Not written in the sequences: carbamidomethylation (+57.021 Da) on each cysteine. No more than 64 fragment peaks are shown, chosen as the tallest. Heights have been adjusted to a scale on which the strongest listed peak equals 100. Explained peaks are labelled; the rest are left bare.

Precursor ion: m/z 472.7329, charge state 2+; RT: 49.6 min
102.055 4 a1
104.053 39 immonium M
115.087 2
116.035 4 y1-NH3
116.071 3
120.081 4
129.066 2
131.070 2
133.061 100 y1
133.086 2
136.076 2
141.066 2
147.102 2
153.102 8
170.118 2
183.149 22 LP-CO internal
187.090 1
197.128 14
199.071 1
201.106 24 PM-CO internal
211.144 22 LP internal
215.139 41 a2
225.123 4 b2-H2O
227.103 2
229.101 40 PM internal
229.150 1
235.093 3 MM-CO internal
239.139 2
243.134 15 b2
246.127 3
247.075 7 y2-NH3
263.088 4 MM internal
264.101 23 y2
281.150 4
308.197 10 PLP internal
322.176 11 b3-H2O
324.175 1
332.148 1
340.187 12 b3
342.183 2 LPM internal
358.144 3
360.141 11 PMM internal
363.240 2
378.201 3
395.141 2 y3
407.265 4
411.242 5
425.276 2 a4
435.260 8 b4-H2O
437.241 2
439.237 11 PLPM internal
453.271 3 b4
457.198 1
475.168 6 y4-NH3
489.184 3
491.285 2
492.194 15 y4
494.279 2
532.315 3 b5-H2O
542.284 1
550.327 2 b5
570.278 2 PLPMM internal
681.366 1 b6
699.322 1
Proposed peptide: ELPLPMMN 99%
Modified residues: none; Formula: C41H69N9O12S2; Precursor error: +0.6 ppm; Cleavages seen: 6 of 7; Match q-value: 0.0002; Observed mass: 943.451 Da; Specificity: one end was not made by the enzyme

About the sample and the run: Protease: trypsin. MS2 spectra: HCD, acquired on Q Exactive HF.